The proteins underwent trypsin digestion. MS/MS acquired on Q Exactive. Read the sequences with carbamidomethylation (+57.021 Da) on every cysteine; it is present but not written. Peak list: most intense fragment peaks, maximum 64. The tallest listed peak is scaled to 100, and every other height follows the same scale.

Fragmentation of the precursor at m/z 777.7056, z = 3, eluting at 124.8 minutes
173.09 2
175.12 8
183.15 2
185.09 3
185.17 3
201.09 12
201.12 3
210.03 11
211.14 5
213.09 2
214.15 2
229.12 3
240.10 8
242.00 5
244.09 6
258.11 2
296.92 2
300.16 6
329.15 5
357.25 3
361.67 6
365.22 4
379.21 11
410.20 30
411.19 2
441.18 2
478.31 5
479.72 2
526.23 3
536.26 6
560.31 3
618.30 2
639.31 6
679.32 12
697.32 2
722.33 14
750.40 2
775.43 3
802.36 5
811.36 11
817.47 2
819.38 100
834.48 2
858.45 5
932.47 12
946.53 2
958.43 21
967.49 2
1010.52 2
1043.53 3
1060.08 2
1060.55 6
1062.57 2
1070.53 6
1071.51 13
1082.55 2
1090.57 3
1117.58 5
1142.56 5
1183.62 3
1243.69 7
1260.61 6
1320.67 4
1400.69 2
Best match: NPDAQLGDFIAEQLPPMDFGR [0.98]
PTMs: none | Theoretical neutral mass: 2330.1001 Da | Explained intensity: 66% | Cleavages seen: 11 of 20 | Residues whose order the peaks leave open: N1-Q5, G7-D8, E12-Q13, P16-D18, F19-G20
Ion assignments:
175.12	y1
379.21	y3
722.33	y6
361.67	y6^2
819.38	y7
410.20	y7^2
932.47	y8
1260.61	y11
526.23	b5
639.31	b6
811.36	b8
958.43	b9
1071.51	b10
1142.56	b11
802.36	y7-17
173.09	int(AE-28)
183.15	int(LP-28)
185.09	int(PD-28)
201.09	int(AE)
211.14	int(LP)
213.09	int(PD)
240.10	int(EQ-18)
258.11	int(EQ)
329.15	int(AEQ)
441.18	int(PPMD)